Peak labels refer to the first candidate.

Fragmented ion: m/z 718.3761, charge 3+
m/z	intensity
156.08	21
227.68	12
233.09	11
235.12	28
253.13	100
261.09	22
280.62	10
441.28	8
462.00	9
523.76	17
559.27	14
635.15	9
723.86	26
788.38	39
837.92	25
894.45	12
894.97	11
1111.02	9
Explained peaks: 156.08 (y1), 253.13 (y2), 261.09 (b2), 523.76 (b9²⁺), 559.27 (b10²⁺), 723.86 (b13²⁺), 788.38 (b14²⁺), 837.92 (b15²⁺), 894.45 (b16²⁺), 235.12 (y2-H2O), 233.09 (a2)
Putative peptide: MEIVDHALHALTDEVIIPH
Match probability: 0.99
Close rivals: none
Chemical formula: C96H153N25O29S
Bond coverage: 9 of 18
Observed mass: 2152.106 Da
Order not fixed by the main ion series: M1-E2, I3-H9, L11-D13

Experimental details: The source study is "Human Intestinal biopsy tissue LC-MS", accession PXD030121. The origin of the sample is Homo sapiens. Recorded for this sample: material: colon biopsy tissue; clinical group: severe ulcerative colitis; treatment: none (no infliximab history). Proteins were cut into peptides with trypsin. Mass spectrometer Orbitrap Exploris 480, fragmentation HCD.